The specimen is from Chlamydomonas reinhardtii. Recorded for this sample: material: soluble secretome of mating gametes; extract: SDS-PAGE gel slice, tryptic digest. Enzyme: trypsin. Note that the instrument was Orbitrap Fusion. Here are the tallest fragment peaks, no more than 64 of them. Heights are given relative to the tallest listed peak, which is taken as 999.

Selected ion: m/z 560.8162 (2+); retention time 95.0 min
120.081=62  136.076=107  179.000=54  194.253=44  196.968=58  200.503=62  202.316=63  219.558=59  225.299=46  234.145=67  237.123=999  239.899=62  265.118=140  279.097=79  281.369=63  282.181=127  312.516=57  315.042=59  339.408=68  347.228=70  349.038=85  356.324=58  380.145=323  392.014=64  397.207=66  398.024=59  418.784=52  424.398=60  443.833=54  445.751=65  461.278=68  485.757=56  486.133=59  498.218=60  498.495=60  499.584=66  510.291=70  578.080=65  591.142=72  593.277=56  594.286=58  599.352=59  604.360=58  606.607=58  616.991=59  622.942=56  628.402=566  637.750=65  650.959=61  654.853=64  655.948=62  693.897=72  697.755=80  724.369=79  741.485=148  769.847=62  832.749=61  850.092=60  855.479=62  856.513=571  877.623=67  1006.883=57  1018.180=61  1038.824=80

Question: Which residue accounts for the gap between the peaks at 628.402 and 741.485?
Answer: Subtraction gives 113.083, which matches the residue mass of leucine or isoleucine (L/I) (113.084).

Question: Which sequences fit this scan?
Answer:
#1 TYDLPALLSK (firm, 99%)

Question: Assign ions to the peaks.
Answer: 237.123: a(2); 856.513: y(8); 628.402: y(6); 380.145: b(3); 741.485: y(7); 265.118: b(2); 282.181: internal LPA; 136.076: imm. Y; 279.097: internal YD; 510.291: y(9)^2; 347.228: y(3); 234.145: y(2); 397.207: internal DLPA